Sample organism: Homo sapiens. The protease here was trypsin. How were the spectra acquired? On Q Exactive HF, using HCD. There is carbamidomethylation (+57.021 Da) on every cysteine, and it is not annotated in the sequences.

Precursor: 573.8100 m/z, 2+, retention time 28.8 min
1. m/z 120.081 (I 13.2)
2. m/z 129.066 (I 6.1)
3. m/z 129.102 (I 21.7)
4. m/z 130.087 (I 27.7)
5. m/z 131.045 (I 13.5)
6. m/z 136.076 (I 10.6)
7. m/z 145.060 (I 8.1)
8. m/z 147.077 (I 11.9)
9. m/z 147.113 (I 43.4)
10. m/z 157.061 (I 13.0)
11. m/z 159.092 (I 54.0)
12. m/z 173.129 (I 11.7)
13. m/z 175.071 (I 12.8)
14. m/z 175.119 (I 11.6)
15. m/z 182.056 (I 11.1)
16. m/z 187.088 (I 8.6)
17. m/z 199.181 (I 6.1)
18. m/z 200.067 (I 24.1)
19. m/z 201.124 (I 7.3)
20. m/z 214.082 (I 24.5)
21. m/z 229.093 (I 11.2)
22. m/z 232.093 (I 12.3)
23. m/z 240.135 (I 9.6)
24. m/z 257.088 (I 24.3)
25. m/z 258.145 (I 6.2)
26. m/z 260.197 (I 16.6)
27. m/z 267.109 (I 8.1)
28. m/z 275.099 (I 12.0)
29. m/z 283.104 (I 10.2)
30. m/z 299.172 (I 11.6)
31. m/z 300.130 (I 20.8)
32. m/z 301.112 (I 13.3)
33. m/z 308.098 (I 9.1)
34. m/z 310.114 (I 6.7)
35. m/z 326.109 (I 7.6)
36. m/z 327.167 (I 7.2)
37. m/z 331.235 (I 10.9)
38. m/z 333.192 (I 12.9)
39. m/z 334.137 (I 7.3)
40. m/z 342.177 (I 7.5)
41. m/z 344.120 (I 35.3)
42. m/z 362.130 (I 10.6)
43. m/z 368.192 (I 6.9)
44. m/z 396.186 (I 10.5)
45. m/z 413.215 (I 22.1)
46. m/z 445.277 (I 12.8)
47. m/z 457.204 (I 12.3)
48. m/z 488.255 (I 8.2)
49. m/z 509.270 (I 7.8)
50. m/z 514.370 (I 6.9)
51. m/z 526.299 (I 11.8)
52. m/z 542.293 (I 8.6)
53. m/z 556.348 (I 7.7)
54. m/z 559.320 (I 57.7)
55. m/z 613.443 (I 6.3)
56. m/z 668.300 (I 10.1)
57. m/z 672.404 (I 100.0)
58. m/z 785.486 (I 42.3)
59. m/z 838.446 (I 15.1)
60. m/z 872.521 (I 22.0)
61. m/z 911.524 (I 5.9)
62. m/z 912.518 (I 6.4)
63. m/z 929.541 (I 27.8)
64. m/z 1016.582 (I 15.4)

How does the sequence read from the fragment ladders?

With m/z 573.8100 and charge 2+, the precursor has a neutral mass of 1145.605 Da.

y series, C-terminal residue first, counted from water plus a proton (19.018):
y1 147.113: +128.095 = K
y2 260.197: +113.084 = L/I
y3 331.235: +71.038 = A
y4 445.277: +114.042 = N
y5 559.320: +114.043 = N
y6 672.404: +113.084 = L/I
y7 785.486: +113.082 = L/I
y8 872.521: +87.035 = S
y9 929.541: +57.020 = G
y10 1016.582: +87.041 = S
From the final y ion to the whole peptide (MH+): 130.03 = S with the terminal +43.01

Here is the b series, read from the N-terminus and starting from a proton (1.007):
b1 131.045: +130.038 = S with the terminal +43.01
b3 275.099: +144.054 = maybe G + S; order not shown
b4 362.130: +87.031 = S

[Carbamyl]-SSGSLLNNAIK, calculated mass 1145.604 Da, is the peptide that was matched. Note that the steps do not separate L from I.

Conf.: 0.90
Peak identities: 129.102 y1-H2O, 130.087 y1-NH3, 131.045 b1, 145.060 int(SG), 147.113 y1, 173.129 int(SL-CO), 200.067 b2-H2O, 201.124 int(SL), 214.082 int(SGS-H2O), 229.093 int(NN), 232.093 int(SGS), 240.135 int(GSL-H2O), 257.088 b3-H2O, 258.145 int(GSL), 260.197 y2, 275.099 b3, 299.172 int(NAI), 300.130 int(NNA), 331.235 y3, 334.137 a4, 342.177 int(LNN), 344.120 b4-H2O, 362.130 b4, 413.215 int(LNNA), 445.277 y4, 457.204 b5-H2O, 542.293 y5-NH3, 559.320 y5, 672.404 y6, 785.486 y7, 872.521 y8, 911.524 y9-H2O, 912.518 y9-NH3, 929.541 y9, 1016.582 y10